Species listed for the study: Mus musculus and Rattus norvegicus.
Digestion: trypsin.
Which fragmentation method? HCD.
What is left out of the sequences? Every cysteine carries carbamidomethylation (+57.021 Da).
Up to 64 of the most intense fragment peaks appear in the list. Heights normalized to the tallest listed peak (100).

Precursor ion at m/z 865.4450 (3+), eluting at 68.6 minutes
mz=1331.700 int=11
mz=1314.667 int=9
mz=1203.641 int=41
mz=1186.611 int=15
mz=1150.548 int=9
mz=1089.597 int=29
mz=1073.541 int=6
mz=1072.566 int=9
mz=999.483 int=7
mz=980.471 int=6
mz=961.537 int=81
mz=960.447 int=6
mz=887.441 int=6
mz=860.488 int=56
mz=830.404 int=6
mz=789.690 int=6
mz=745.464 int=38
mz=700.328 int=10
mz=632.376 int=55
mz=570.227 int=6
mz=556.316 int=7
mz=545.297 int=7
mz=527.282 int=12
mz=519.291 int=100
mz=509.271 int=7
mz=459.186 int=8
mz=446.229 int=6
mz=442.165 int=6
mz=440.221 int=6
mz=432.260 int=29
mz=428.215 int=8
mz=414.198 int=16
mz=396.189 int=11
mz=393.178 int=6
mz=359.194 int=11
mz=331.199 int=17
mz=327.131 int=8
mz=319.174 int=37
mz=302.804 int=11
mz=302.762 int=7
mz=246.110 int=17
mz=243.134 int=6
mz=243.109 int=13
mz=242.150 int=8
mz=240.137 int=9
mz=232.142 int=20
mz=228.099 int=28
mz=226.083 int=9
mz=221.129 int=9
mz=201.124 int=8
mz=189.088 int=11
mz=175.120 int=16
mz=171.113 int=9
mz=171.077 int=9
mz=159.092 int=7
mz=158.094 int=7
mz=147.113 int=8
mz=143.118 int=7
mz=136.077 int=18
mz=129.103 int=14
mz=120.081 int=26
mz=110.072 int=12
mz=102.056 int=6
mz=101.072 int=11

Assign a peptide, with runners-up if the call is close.
1. STGLSVFNGGTELQNQTDLLSLSGR | secure

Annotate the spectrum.
m/z 101.072: Imm-Q
m/z 102.056: Imm-E
m/z 120.081: Imm-F
m/z 143.118: int. GL-CO
m/z 158.094: y1-NH3
m/z 171.077: b2-H2O
m/z 171.113: int. GL
m/z 175.120: y1
m/z 189.088: b2
m/z 201.124: int. LS
m/z 228.099: b3-H2O
m/z 232.142: y2
m/z 242.150: int. LQ
m/z 243.109: int. QN
m/z 243.134: int. EL
m/z 246.110: b3
m/z 319.174: y3
m/z 331.199: a4
m/z 359.194: b4
m/z 428.215: b5-H2O
m/z 432.260: y4
m/z 446.229: b5
m/z 459.186: int. NQTD
m/z 519.291: y5
m/z 527.282: b6-H2O
m/z 545.297: b6
m/z 632.376: y6
m/z 745.464: y7
m/z 860.488: y8
m/z 961.537: y9
m/z 1072.566: y10-NH3
m/z 1089.597: y10
m/z 1150.548: b12
m/z 1186.611: y11-NH3
m/z 1203.641: y11
m/z 1314.667: y12-NH3
m/z 1331.700: y12

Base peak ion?
The peak at m/z 519.291 comes from y5, that is, the last 5 residues (SLSGR), charge 1+.

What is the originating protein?
Isoleucine--tRNA ligase, cytoplasmic (Iars1, F1LS86, Rattus norvegicus), residues 1126 to 1150.

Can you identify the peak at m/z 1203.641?
The peak at m/z 1203.641 is y11: the last 11 residues (NQTDLLSLSGR), charge 1+.

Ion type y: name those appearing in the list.
y1, y2, y3, y4, y5, y6, y7, y8, y9, y10, y11 and y12.